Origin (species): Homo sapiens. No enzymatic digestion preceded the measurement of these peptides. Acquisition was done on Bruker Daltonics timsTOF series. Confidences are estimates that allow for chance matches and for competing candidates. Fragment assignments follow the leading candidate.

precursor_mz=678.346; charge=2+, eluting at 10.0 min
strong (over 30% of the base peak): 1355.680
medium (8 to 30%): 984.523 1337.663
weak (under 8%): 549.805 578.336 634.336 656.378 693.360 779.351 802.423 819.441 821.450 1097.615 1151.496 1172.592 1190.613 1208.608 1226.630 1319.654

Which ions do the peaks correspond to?
  578.336 y4
  693.360 y5 +D
  821.450 y6 +K
  984.523 y7 +Y
  1097.615 y8 +I
  1226.630 y9 +E
  1190.613 b9
  1208.608 y9-H2O
  1172.592 b9-H2O
  1355.680 parent

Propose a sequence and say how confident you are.
1. EEIYKDRQKF, very high, 99%

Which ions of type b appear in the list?
b9.

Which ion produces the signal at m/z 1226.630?
Peak at m/z 1226.630, assigned y9: the last 9 residues (EIYKDRQKF), charge 1+.

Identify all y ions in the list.
y4, y5, y6, y7, y8 and y9.